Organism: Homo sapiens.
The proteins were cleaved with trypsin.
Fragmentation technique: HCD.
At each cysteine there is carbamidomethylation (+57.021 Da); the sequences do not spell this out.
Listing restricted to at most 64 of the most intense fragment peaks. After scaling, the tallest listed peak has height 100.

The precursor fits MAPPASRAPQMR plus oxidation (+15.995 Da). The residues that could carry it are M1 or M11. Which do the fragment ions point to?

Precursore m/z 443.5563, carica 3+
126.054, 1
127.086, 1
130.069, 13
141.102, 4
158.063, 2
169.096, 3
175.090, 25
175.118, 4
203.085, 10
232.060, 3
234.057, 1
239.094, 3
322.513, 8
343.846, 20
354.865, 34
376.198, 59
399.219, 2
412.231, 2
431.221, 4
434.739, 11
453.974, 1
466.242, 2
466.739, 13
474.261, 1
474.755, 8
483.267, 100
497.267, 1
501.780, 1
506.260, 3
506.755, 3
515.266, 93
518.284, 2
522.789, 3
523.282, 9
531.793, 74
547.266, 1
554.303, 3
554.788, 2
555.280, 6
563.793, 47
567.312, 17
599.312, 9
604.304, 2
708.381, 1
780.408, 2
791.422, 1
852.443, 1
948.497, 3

Position of the modification: M11. Written out: MAPPASRAPQM[Oxidation]R. Placement on M11 fits y8++ at 466.739, y9++ at 515.266 and y10++ at 563.793; placement on M1 does not.

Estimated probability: 0.99
Identified fragments:
483.267  y4-CH4SO+
515.266  y9++
531.793  y10-CH4SO++
376.198  y10+++
563.793  y10++
175.090  a2+
343.846  y9+++
567.312  y11-CH4SO++
466.739  y8++
434.739  y8-CH4SO++
203.085  b2+
599.312  y11++
555.280  y10-NH3++
175.118  y1+
431.221  y7++
506.755  y9-NH3++
554.303  y5-CH4SO+
506.260  y9-H2O++
554.788  y10-H2O++
412.231  int PASR
399.219  y7-CH4SO++
547.266  y4+